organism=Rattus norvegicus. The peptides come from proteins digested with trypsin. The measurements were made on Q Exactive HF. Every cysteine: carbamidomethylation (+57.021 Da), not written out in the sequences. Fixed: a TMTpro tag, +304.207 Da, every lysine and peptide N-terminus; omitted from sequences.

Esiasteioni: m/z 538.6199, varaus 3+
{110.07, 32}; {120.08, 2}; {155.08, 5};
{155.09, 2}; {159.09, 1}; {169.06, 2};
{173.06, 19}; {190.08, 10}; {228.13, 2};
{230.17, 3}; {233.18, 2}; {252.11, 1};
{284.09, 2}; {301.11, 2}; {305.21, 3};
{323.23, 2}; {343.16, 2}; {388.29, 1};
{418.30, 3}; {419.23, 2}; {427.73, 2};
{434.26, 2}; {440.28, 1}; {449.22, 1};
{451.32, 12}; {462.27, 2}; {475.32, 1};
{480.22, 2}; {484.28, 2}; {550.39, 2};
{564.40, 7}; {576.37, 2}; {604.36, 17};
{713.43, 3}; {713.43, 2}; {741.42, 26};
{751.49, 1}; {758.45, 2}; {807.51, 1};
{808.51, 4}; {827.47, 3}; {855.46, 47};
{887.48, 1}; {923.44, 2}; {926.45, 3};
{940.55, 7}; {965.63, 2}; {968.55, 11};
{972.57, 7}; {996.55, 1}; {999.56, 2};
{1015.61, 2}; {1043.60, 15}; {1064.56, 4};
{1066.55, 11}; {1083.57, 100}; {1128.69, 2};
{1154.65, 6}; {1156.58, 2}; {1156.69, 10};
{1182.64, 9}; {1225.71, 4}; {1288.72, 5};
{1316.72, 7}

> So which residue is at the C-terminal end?
Asparagine, written N.

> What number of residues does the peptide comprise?
12 residues long.

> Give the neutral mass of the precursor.
1612.838 Da [(m/z − 1.00728) × 3].

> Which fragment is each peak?
mz,ion
190.08,y2 +GN
418.30,b1 +L
475.32,b2 +G
604.36,b3 +E
741.42,b4 +H
855.46,b5 +N
968.55,b6 +I
1083.57,b7 +D
1182.64,b8 +V
173.06,y2-NH3
301.11,y3-H2O
419.23,b5-H2O++
1066.55,b7-NH3
576.37,a3
713.43,a4
827.47,a5
940.55,a6
1154.65,a8
228.13,internal NI
252.11,internal HN
343.16,internal NID
480.22,internal HNID
110.07,imm. H
305.21,tag ion

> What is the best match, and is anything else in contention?
* LGEHNIDVLEGN: 99%

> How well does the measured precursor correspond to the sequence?
Calculated m/z: 538.6200; error: -0.2 ppm.

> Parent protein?
Trypsin (P00761, Sus scrofa), residues 58 to 69.

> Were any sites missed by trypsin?
No, none.

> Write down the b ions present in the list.
b1, b2, b3, b4, b5, b6, b7 and b8.